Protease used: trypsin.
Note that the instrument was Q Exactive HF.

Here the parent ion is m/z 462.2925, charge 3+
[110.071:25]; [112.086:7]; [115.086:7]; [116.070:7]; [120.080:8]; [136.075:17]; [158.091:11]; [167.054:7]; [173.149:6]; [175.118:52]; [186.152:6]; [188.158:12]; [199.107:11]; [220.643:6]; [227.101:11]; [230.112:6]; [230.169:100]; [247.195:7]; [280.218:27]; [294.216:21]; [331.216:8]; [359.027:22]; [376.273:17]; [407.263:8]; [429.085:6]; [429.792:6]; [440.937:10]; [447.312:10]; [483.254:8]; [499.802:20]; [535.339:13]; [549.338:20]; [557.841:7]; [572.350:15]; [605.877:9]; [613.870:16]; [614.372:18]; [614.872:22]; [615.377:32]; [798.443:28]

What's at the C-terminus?
Arginine, i.e. R.

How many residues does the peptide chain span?
9 residues.

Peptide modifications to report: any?
Yes, it bears a TMT 6/10/11-plex tag on the N-terminus and a TMT 6/10/11-plex tag on K1.

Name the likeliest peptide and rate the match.
(+229.16)-K(+229.16)PEAGGVIR (firm)

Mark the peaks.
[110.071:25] ?; [112.086:7] immonium R-NH3; [115.086:7] ?; [116.070:7] ?; [120.080:8] ?; [136.075:17] ?; [158.091:11] y1-NH3; [167.054:7] ?; [173.149:6] ?; [175.118:52] y1; [186.152:6] ?; [188.158:12] ?; [199.107:11] ?; [220.643:6] ?; [227.101:11] ?; [230.112:6] ?; [230.169:100] cleaved tag; [247.195:7] ?; [280.218:27] ?; [294.216:21] b1²⁺; [331.216:8] ?; [359.027:22] ?; [376.273:17] ?; [407.263:8] b3²⁺; [429.085:6] ?; [429.792:6] ?; [440.937:10] ?; [447.312:10] ?; [483.254:8] ?; [499.802:20] b6²⁺; [535.339:13] ?; [549.338:20] b7²⁺; [557.841:7] ?; [572.350:15] y6; [605.877:9] b8²⁺; [613.870:16] ?; [614.372:18] ?; [614.872:22] ?; [615.377:32] ?; [798.443:28] y8

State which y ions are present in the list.
y1, y6 and y8.

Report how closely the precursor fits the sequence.
Error in ppm: -3.4 (calculated m/z 462.2941).